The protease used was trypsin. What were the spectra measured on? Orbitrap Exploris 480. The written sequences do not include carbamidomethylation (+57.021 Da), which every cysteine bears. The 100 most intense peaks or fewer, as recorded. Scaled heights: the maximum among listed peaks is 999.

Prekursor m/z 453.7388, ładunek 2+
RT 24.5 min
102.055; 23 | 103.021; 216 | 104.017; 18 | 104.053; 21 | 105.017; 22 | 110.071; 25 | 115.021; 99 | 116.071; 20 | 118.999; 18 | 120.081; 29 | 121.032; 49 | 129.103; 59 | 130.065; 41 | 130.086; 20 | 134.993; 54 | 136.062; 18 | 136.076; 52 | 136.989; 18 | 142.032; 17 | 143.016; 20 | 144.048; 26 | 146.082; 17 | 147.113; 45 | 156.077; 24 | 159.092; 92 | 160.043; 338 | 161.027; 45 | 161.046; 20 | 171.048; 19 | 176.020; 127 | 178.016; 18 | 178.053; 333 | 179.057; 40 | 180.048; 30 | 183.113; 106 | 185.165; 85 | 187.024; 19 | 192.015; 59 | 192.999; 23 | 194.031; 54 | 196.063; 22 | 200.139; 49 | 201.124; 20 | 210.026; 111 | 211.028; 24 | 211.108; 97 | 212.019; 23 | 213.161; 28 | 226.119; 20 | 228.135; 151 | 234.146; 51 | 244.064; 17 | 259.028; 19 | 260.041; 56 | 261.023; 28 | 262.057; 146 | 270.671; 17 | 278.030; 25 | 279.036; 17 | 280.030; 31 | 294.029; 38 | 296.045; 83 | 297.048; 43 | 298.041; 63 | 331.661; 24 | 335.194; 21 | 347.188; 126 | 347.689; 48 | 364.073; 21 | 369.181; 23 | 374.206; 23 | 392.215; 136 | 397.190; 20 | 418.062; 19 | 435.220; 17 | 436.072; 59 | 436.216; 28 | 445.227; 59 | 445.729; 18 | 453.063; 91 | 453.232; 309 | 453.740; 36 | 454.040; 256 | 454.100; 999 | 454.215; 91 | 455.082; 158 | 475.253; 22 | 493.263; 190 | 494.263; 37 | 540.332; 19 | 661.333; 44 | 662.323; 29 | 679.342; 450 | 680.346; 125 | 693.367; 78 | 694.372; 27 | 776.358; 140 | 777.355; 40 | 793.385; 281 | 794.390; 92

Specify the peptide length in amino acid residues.
The peptide is 8 residues long.

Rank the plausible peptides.
LNWTGTSK 0.99

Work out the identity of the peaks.
129.103 -> y1-18 | 130.086 -> y1-17 | 147.113 -> y1 | 159.092 -> imm. W | 200.139 -> a2 | 211.108 -> b2-17 | 228.135 -> b2 | 234.146 -> y2 | 331.661 -> y6-17^2 | 335.194 -> y3 | 374.206 -> y4-18 | 392.215 -> y4 | 445.227 -> prec-17^2 | 445.729 -> prec-17^2 iso1 | 453.740 -> prec^2 | 475.253 -> y5-18 | 493.263 -> y5 | 494.263 -> y5 iso1 | 661.333 -> y6-18 | 679.342 -> y6 | 680.346 -> y6 iso1 | 776.358 -> y7-17 | 793.385 -> y7 | 794.390 -> y7 iso1